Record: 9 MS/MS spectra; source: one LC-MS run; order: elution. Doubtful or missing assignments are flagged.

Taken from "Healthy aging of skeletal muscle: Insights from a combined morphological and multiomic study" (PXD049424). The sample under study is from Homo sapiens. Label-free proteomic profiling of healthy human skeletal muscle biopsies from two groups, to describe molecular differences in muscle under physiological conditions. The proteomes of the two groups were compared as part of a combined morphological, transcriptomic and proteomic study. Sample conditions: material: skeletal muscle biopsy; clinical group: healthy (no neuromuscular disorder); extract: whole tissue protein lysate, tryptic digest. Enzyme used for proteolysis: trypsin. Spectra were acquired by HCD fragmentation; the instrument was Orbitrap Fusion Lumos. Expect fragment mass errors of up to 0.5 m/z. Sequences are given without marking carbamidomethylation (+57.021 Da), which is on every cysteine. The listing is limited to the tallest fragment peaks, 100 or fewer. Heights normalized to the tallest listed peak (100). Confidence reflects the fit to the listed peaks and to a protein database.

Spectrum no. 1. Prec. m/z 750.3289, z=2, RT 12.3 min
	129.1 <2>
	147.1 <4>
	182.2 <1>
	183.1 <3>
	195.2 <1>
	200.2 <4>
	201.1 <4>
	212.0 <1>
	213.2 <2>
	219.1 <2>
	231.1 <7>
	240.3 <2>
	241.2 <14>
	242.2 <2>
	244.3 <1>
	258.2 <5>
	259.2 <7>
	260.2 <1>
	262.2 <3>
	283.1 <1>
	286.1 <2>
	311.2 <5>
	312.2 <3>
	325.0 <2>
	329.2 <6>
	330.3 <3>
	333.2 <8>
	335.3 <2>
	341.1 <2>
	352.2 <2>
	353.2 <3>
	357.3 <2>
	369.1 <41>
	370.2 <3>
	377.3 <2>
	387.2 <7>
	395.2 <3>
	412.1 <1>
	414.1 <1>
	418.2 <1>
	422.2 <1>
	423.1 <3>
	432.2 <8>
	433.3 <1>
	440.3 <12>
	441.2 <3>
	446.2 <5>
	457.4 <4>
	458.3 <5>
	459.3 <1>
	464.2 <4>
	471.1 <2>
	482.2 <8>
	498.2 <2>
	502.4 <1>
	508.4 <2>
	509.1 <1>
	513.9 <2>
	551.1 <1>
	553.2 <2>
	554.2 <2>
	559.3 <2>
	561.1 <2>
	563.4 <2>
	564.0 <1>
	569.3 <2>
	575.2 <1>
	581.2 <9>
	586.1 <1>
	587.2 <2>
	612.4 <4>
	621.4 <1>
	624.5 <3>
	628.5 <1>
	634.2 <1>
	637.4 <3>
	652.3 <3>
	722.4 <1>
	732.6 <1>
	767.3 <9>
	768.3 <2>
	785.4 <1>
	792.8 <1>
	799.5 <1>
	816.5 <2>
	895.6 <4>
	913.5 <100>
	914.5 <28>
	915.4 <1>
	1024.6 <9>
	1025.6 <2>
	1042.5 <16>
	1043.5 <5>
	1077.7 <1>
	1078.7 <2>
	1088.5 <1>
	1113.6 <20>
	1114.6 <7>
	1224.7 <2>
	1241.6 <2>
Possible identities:
- EEQAEPD[Dehydrated]GTEVADK	0.50
- EEQAEPDGT[Dehydrated]EVADK	0.35
The doubt is over which residue is modified.
Peak assignments (top candidate):
  129.1 y1-H2O
  147.1 y1
  231.1 a2
  241.2 b2-H2O
  259.2 b2
  262.2 y2
  333.2 y3
  369.1 b3-H2O
  387.2 b3
  432.2 y4
  433.3 y4 M+1
  440.3 b4-H2O
  457.4 y9(2+)
  458.3 b4
  459.3 b4 M+1
  569.3 b5-H2O
  816.5 y8
  913.5 y9
  914.5 y9 M+1
  1024.6 y10-H2O
  1025.6 y10-H2O M+1
  1042.5 y10
  1043.5 y10 M+1
  1113.6 y11
  1114.6 y11 M+1
  1224.7 y12-NH3
  1241.6 y12

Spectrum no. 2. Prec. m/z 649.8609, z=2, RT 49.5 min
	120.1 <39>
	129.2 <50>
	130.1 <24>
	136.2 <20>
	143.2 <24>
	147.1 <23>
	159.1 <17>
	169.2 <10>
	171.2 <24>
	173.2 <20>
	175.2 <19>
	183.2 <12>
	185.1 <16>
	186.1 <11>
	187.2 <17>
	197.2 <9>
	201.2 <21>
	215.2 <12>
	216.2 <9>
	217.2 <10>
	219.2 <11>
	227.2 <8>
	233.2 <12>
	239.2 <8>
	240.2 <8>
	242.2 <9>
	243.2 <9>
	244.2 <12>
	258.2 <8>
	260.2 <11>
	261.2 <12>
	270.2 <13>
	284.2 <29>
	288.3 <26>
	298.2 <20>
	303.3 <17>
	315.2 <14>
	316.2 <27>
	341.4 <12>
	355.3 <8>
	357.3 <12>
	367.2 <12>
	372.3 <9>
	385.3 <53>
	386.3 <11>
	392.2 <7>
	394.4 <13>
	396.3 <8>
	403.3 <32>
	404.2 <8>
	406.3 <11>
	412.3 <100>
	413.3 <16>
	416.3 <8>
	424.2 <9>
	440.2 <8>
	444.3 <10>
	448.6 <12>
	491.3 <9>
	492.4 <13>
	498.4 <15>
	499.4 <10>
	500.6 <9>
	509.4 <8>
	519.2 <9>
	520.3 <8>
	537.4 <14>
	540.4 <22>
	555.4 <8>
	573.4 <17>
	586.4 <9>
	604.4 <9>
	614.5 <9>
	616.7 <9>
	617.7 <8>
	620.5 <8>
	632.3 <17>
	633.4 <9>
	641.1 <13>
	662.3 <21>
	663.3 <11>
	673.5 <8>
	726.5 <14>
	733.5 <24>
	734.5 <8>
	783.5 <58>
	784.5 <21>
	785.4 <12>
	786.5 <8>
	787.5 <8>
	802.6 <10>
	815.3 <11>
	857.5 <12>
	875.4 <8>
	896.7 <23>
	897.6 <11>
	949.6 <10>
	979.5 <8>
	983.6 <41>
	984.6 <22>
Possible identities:
- [Formyl]-SSISLGWKPPAK	0.85
Precursor error: +3.2 ppm | Explained intensity: 44% | Order not shown by the fragments: S1-I3, P10-A11
Peak assignments:
  129.2 y1-H2O
  147.1 y1
  159.1 imm W
  175.2 a2
  185.1 b2-H2O
  201.2 y2-NH3
  288.3 a3
  298.2 b3-H2O or y3-NH3
  315.2 y3
  316.2 b3
  385.3 b4-H2O
  386.3 b4-H2O M+1
  392.2 y7(2+)
  403.3 b4
  404.2 b4 M+1
  412.3 y4
  413.3 y4 M+1
  498.4 b5-H2O
  540.4 y5
  573.4 b6
  641.1 precursor-H2O(2+)
  726.5 y6
  783.5 y7
  784.5 y7 M+1
  896.7 y8
  897.6 y8 M+1
  983.6 y9

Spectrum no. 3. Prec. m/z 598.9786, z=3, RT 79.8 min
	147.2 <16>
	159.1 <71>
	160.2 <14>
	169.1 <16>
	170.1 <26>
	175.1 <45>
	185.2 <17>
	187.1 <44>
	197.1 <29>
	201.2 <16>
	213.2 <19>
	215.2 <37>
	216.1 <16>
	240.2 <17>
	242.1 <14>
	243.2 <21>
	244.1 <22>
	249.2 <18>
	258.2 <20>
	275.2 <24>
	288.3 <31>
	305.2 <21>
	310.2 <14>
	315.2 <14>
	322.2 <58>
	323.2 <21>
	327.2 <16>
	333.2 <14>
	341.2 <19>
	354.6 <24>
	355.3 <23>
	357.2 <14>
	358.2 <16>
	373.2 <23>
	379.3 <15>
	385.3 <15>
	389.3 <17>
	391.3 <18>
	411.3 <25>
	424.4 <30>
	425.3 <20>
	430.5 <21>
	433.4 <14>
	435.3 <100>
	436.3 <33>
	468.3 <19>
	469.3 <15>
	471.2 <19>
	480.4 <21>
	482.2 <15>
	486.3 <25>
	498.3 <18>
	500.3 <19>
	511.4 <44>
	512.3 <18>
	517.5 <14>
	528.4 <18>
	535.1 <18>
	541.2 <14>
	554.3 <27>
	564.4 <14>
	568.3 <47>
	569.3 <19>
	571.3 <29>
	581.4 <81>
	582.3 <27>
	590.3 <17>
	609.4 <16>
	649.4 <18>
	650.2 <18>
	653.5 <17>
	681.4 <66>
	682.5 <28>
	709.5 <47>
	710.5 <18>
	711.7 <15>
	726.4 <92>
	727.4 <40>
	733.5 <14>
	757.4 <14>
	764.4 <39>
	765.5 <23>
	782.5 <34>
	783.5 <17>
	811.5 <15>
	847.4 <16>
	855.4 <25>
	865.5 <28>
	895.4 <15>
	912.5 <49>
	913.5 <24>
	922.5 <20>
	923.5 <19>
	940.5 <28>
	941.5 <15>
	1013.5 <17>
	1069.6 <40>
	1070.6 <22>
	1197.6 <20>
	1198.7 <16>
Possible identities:
- [Formyl]-FVVHGLTTGEQYIFR	0.35
Peak assignments:
  175.1 y1
  275.2 b2
  305.2 y2-NH3
  322.2 y2
  433.4 b8-H2O(2+)
  435.3 y3
  436.3 y3 M+1
  471.2 b9(2+)
  511.4 b4
  512.3 b4 M+1
  568.3 b5
  569.3 b5 M+1
  681.4 b6
  682.5 b6 M+1
  726.4 y5
  727.4 y5 M+1
  764.4 b7-H2O
  765.5 b7-H2O M+1
  782.5 b7
  783.5 b7 M+1
  855.4 y6
  865.5 b8-H2O
  912.5 y7
  913.5 y7 M+1
  940.5 b9
  941.5 b9 M+1
  1013.5 y8
  1069.6 b10
  1070.6 b10 M+1
  1197.6 b11
  1198.7 b11 M+1

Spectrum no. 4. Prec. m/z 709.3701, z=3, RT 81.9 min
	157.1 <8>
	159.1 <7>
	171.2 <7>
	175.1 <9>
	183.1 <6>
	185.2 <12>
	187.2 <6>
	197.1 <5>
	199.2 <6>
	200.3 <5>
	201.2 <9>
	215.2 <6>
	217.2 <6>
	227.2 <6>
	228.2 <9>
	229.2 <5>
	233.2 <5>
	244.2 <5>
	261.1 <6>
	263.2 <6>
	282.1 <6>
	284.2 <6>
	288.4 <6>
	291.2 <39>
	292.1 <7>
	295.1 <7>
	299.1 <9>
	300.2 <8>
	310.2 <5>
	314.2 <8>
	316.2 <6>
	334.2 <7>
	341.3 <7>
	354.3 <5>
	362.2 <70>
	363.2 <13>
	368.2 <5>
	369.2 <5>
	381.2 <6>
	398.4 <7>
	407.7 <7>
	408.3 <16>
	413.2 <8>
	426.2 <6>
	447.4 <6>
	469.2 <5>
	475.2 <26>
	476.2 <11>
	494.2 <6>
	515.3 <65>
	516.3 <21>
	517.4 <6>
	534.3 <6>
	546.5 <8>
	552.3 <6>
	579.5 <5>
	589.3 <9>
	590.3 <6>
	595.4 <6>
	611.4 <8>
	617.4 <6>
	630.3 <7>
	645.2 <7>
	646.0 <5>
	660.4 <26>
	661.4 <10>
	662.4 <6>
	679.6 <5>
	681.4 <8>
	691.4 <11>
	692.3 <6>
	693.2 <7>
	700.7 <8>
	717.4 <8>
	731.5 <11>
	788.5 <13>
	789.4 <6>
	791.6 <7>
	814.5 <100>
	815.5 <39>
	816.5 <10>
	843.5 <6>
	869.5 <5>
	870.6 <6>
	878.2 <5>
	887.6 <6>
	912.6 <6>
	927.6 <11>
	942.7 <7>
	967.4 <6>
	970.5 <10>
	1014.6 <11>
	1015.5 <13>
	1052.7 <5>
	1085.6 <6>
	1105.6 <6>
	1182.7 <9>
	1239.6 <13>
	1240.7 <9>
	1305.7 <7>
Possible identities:
- [Formyl]-VYAINAAGVGPASLPSDPATAR	0.90
Precursor error: +3.8 ppm | Explained intensity: 54% | Order not shown by the fragments: V1-Y2, P18-A21
Peak assignments:
  175.1 y1
  228.2 y2-H2O
  263.2 a2
  291.2 b2
  362.2 b3
  363.2 b3 M+1
  475.2 b4
  476.2 b4 M+1
  515.3 y5
  516.3 y5 M+1
  589.3 b5
  630.3 y6
  660.4 b6
  661.4 b6 M+1
  717.4 y7
  731.5 b7
  788.5 b8
  789.4 b8 M+1
  814.5 y8
  815.5 y8 M+1
  869.5 b9-H2O
  887.6 b9
  927.6 y9
  1014.6 y10
  1085.6 y11
  1182.7 y12
  1239.6 y13
  1240.7 y13 M+1

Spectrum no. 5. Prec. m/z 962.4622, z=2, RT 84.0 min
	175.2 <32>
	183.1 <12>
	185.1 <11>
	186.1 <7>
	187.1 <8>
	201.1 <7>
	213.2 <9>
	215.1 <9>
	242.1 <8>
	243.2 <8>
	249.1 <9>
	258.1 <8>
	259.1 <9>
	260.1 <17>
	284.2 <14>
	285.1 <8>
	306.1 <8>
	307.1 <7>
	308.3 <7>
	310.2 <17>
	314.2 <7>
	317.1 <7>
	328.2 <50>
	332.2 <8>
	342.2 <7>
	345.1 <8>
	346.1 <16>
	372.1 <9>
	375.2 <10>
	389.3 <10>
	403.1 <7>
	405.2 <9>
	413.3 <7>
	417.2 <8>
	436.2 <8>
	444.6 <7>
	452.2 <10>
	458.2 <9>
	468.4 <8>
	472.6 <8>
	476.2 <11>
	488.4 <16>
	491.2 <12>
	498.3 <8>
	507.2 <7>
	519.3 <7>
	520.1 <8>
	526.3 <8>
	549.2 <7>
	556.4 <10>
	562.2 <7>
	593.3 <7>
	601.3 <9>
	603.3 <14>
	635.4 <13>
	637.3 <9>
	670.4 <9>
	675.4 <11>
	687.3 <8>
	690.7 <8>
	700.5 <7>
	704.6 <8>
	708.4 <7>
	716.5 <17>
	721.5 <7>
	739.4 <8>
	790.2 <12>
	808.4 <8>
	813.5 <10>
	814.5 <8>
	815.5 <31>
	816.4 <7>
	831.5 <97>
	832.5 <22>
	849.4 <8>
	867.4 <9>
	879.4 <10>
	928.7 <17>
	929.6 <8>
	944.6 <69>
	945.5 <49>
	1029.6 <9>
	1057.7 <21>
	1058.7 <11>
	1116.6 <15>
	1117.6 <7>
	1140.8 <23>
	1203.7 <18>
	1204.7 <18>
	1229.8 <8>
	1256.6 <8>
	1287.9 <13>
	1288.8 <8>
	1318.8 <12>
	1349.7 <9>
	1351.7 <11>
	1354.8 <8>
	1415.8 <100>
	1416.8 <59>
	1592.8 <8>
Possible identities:
- [Formyl]-TESYPDSSTLVIDIAER	0.85
Precursor error: -0.6 ppm | Explained intensity: 36% | Order not shown by the fragments: T1-E2, A15-E16
Peak assignments:
  175.2 y1
  259.1 b2
  328.2 b3-H2O
  346.1 b3
  375.2 y3
  488.4 y4
  491.2 b4-H2O
  603.3 y5
  708.4 y13(2+)
  716.5 y6
  721.5 b6
  790.2 y14(2+)
  808.4 b7
  815.5 y7
  816.4 y7 M+1
  867.4 a8
  928.7 y8
  929.6 y8 M+1
  1029.6 y9
  1116.6 y10
  1117.6 y10 M+1
  1203.7 y11
  1318.8 y12
  1415.8 y13
  1416.8 y13 M+1
  1592.8 a15

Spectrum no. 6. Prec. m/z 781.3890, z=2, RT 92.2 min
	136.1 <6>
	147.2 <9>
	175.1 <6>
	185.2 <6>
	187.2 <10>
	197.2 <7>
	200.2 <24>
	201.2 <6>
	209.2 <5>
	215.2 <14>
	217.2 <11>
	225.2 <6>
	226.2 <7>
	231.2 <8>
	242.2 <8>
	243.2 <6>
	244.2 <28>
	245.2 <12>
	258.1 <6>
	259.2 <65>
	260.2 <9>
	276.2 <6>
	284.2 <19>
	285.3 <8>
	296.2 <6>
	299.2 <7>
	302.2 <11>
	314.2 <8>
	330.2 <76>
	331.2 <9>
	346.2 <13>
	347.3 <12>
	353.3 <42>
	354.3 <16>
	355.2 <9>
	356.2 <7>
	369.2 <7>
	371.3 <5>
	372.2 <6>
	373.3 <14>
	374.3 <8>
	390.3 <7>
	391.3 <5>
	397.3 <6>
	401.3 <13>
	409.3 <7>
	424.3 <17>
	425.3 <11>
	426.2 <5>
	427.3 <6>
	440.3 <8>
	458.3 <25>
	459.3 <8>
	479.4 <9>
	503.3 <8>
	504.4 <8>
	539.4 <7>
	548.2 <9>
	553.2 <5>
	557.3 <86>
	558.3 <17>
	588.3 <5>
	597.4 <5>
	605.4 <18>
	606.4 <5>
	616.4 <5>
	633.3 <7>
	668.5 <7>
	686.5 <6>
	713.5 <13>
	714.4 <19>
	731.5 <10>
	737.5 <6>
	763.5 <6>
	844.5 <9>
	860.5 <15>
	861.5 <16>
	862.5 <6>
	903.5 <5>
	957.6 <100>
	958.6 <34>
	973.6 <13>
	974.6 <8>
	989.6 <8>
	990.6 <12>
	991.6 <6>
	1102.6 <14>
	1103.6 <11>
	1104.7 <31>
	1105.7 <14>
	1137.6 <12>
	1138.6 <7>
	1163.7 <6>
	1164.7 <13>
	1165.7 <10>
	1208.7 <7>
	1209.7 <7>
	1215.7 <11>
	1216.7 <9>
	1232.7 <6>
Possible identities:
- [Formyl]-MVAQFPFGVPSEPK	0.80
Peak assignments:
  147.2 y1
  226.2 y2-H2O
  231.2 a2
  244.2 y2
  259.2 b2
  302.2 a3
  330.2 b3
  373.3 y3
  440.3 b4-H2O
  458.3 b4
  459.3 b4 M+1
  479.4 y9(2+)
  539.4 y5-H2O
  557.3 y5
  558.3 y5 M+1
  588.3 b5-NH3
  605.4 b5
  606.4 b5 M+1
  713.5 y7
  860.5 y8
  957.6 y9
  958.6 y9 M+1
  1102.6 b10
  1103.6 b10 M+1
  1104.7 y10
  1105.7 y10 M+1
  1215.7 y11-NH3
  1216.7 y11-NH3 M+1
  1232.7 y11

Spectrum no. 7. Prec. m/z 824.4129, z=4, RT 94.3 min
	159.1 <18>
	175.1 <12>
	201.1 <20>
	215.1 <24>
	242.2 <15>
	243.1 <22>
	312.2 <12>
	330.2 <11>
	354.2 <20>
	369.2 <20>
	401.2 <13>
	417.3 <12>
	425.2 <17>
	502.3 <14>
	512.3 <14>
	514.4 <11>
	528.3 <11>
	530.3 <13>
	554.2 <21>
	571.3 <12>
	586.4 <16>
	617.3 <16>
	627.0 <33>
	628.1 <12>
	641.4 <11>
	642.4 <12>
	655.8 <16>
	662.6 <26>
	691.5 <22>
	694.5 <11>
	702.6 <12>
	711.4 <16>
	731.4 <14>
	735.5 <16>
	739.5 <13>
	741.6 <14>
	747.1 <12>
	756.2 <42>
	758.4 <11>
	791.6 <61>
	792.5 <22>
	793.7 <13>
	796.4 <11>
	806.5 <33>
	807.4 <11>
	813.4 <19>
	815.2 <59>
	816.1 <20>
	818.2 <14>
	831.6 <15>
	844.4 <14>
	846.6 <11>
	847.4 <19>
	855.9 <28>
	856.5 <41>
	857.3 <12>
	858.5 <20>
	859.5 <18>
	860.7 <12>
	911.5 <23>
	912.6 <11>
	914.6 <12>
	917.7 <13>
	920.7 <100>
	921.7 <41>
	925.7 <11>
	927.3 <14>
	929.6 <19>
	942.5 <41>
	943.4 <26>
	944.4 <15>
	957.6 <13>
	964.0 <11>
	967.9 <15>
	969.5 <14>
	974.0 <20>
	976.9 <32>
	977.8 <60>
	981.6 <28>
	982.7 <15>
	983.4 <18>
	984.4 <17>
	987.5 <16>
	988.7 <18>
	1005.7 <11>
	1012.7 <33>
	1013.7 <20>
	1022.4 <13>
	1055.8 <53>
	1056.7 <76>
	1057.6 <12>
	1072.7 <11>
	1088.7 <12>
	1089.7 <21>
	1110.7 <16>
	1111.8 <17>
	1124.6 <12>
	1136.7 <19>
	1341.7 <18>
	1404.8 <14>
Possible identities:
- QVEQ[Deamidated]EKSELQAALEEAEASLEHEEGKILR	0.55
- Q[Deamidated]VEQEKSELQAALEEAEASLEHEEGKILR	0.30
The doubt is over which residue is modified.
Peak assignments (top candidate):
  175.1 y1
  401.2 y3
  512.3 y4-NH3
  586.4 y5
  756.2 y13(2+)
  791.6 y14(2+)
  844.4 y7
  855.9 y15(2+)
  920.7 y16(2+)
  942.5 b8-NH3
  943.4 b8-NH3 M+1
  957.6 b17(2+)
  976.9 y17(2+)
  981.6 y8
  982.7 y8 M+1
  1012.7 y18(2+)
  1072.7 b9
  1110.7 y9

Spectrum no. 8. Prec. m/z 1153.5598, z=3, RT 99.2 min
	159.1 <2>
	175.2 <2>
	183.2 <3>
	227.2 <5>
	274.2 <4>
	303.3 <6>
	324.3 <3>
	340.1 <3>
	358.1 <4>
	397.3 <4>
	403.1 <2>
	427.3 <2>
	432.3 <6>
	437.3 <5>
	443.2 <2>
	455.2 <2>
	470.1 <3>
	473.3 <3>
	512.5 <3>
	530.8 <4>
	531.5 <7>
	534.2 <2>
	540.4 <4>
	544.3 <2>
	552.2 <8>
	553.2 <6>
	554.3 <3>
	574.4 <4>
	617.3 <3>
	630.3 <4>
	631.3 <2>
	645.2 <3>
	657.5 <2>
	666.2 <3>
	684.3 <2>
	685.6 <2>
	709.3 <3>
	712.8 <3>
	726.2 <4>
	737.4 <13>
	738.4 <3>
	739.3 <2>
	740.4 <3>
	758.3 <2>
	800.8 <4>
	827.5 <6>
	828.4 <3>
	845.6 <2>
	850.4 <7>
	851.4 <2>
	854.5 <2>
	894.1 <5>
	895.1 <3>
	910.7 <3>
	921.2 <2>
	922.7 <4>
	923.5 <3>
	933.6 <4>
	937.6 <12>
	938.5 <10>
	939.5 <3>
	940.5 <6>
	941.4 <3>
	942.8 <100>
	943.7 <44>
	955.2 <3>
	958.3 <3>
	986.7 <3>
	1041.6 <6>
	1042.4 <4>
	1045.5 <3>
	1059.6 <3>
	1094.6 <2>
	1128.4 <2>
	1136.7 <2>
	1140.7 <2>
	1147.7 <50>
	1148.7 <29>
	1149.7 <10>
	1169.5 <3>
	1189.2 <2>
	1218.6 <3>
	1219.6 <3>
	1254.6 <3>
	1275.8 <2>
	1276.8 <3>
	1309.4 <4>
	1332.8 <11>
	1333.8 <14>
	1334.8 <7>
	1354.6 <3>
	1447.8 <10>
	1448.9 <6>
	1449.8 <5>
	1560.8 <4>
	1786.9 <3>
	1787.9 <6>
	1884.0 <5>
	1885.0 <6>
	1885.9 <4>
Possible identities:
- IDEIDATSITISWEPPELDGGAPLSGYVVEQR via the M+1 peak	0.75
Peak assignments:
  175.2 y1
  303.3 y2
  358.1 b3
  397.3 y6(2+)
  432.3 y3
  531.5 y4
  574.4 y10(2+)
  657.5 b6
  740.4 b7-H2O
  758.3 b7
  827.5 b8-H2O
  828.4 b8-H2O M+1
  850.4 y7
  851.4 y7 M+1
  894.1 y17(2+)
  937.6 y8
  942.8 y18(2+)
  1041.6 b10-H2O
  1042.4 b10-H2O M+1
  1059.6 b10
  1147.7 y10
  1148.7 y10 M+1
  1218.6 y11
  1219.6 y11 M+1
  1275.8 y12
  1332.8 y13
  1447.8 y14
  1448.9 y14 M+1
  1560.8 y15
  1786.9 y17
  1884.0 y18
  1885.0 y18 M+1

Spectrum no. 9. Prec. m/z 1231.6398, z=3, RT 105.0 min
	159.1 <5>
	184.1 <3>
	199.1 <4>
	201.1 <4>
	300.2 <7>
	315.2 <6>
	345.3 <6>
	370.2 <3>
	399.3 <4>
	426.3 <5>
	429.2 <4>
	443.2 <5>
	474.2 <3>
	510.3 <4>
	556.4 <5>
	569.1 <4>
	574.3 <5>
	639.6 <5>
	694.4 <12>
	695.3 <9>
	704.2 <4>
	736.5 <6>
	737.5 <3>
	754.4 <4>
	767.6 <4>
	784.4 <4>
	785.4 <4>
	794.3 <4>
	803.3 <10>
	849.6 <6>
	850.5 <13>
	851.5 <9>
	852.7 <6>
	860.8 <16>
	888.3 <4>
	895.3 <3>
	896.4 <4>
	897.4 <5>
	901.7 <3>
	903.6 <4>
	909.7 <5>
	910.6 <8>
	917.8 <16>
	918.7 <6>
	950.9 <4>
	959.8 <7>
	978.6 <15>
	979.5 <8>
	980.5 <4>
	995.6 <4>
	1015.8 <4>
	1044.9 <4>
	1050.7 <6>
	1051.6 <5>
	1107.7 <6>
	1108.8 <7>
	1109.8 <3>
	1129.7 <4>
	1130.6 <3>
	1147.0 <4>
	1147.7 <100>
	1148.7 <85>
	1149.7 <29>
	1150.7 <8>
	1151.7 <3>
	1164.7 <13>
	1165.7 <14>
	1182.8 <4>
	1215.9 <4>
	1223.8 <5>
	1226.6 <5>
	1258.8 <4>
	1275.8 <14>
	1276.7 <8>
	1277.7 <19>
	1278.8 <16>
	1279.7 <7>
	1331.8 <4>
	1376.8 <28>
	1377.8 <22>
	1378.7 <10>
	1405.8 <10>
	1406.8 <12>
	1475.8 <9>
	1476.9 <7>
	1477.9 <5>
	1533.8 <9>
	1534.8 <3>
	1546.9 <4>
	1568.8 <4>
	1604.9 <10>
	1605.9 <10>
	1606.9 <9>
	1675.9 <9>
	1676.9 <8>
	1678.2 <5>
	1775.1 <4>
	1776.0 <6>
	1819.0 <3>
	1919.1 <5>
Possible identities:
- LIHEQDLEWLQQADVVVAEVTQPSLGVGYELGR via the M+1 peak	0.55
- LIHEQDLEWLQ[Deamidated]QADVVVAEVTQPSLGVGYELGR	0.15
- LIHEQDLEWLQQ[Deamidated]ADVVVAEVTQPSLGVGYELGR	0.10
- LIHEQDLEWLQQADVVVAEVTQ[Deamidated]PSLGVGYELGR	0.05
Peak assignments (top candidate):
  159.1 imm W
  345.3 y3
  639.6 b10(2+)
  694.4 y6
  736.5 b6
  737.5 b6 M+1
  767.6 b12(2+)
  803.3 b13(2+) or y15(2+)
  849.6 b7
  850.5 y8
  851.5 y8 M+1
  860.8 b14(2+)
  978.6 b8
  979.5 b8 M+1
  1050.7 y10
  1051.6 y10 M+1
  1129.7 y11-H2O
  1147.7 y11
  1148.7 y11 M+1
  1164.7 b9
  1258.8 y12-NH3
  1275.8 y12
  1276.7 y12 M+1
  1277.7 b10
  1278.8 b10 M+1
  1376.8 y13
  1405.8 b11
  1475.8 y14
  1476.9 y14 M+1
  1533.8 b12
  1534.8 b12 M+1
  1604.9 y15 or b13
  1675.9 y16
  1676.9 y16 M+1
  1775.1 y17
  1819.0 b15